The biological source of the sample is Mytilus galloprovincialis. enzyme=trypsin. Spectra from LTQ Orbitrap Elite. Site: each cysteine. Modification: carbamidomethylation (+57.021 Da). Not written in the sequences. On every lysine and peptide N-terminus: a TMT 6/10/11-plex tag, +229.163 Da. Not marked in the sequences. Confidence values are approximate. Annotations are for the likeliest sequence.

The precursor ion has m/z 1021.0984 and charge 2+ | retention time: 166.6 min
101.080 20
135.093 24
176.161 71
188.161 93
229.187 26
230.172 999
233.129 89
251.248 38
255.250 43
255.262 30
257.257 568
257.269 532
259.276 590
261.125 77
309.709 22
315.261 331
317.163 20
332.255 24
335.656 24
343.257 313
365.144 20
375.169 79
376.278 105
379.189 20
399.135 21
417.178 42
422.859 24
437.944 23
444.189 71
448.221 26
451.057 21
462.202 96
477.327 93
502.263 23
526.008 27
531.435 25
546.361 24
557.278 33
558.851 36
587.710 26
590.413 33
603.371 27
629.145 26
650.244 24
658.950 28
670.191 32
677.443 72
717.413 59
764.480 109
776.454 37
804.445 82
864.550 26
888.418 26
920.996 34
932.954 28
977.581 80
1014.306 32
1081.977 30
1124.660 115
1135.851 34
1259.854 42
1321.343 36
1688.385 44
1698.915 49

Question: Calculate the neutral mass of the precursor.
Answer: It is 2040.182 Da, since (m/z − 1.00728) × 2 gives that value.

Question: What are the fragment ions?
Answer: 230.17 -> whole tag, 315.26 -> a1, 343.26 -> b1, 365.14 -> internal YNS, 375.17 -> internal PYN, 376.28 -> y1, 462.20 -> internal PYNS, 477.33 -> y2, 590.41 -> y3, 603.37 -> b3, 677.44 -> y4, 717.41 -> b4, 764.48 -> y5, 776.45 -> a5, 804.45 -> b5, 977.58 -> y8, 1124.66 -> y9, 1698.92 -> y14

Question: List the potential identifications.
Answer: LPYNSIFGGVSSLTK 99%

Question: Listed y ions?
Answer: y1, y2, y3, y4, y5, y8, y9 and y14.